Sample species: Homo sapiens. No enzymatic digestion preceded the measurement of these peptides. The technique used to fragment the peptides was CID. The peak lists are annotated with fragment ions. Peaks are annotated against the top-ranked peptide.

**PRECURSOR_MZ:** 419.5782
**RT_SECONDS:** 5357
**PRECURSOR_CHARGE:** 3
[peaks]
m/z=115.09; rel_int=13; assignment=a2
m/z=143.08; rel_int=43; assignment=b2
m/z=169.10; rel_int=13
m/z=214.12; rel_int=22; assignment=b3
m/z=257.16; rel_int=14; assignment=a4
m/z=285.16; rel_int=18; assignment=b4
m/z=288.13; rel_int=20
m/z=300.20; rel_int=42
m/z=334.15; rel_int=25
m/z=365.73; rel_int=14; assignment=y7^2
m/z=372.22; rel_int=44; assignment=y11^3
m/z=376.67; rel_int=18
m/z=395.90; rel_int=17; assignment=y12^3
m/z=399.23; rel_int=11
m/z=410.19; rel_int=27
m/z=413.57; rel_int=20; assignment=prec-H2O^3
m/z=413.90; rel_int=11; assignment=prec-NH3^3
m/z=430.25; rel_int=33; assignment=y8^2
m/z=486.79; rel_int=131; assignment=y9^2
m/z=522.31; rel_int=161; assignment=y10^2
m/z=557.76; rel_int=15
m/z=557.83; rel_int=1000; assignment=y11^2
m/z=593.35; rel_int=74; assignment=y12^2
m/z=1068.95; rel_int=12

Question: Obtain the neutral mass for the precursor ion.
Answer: 1255.713 Da, where the mass equals 3 times (m/z − 1.00728).

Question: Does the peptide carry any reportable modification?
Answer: No reportable modification.

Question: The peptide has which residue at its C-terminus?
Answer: Glutamate, written E.

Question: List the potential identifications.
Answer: AAAAIEAAAKKLE (prob. 0.99)